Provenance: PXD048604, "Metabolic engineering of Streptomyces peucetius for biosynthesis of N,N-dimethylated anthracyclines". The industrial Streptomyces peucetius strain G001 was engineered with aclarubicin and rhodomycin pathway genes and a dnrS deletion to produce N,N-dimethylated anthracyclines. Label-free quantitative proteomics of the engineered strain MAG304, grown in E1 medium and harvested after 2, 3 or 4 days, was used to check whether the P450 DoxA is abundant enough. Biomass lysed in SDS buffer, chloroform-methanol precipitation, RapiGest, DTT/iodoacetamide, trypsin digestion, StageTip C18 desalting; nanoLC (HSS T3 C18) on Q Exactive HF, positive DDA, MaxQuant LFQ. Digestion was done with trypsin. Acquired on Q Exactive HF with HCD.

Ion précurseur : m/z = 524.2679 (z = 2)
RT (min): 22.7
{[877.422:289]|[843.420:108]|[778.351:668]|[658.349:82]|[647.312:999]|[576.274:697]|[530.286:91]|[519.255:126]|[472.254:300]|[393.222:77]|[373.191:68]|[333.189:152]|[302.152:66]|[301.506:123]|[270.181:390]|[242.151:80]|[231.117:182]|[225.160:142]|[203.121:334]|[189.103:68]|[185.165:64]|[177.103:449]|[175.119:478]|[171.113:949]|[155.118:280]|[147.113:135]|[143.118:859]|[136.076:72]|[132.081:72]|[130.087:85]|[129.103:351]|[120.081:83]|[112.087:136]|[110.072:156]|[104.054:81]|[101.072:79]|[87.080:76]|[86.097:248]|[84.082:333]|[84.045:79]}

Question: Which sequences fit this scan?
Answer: AVVMAGGEGTR
Chance of being right: 0.99
Could also be: none in contention

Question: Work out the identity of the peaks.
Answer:
  84.045 Imm-E-H2O
  104.054 Imm-M
  112.087 Imm-R-NH3
  143.118 a2
  171.113 b2
  175.119 y1
  203.121 internal VM-CO
  231.117 internal VM
  270.181 b3
  302.152 internal VMA
  333.189 y3
  472.254 b5
  519.255 y5
  576.274 y6
  647.312 y7
  778.351 y8
  877.422 y9